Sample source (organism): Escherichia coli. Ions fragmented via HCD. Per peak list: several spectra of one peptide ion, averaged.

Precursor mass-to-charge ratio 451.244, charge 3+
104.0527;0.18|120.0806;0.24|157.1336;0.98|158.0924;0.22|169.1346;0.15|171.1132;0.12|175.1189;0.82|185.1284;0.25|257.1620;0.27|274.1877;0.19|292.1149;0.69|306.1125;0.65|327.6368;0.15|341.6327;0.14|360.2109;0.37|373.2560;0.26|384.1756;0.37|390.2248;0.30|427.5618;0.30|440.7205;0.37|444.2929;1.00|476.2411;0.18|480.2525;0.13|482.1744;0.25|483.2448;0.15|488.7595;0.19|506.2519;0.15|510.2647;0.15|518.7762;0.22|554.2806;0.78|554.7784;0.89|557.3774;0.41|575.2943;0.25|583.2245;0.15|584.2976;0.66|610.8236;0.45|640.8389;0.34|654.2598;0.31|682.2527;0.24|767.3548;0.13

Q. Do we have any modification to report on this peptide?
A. The answer is yes: a potassium ion in place of a proton on E5.

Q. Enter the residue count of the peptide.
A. The peptide is 12 residues long.

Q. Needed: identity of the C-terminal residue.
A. Arginine, symbol R.

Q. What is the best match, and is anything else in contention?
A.
1. ALMQEALLAVVR with a potassium ion in place of a proton (+37.956 Da) (unlocalised) [99%]

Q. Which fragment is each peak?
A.
- 104.0527: imm M
- 157.1336: a2
- 158.0924: y1-NH3
- 171.1132: internal-AV
- 175.1189: y1
- 185.1284: b2
- 257.1620: y2-NH3
- 274.1877: y2
- 373.2560: y3
- 427.5618: y11+++
- 444.2929: y4
- 510.2647: y9-NH3++
- 518.7762: y9++
- 557.3774: y5
- 575.2943: y10-H2O++
- 584.2976: y10++
- 640.8389: y11++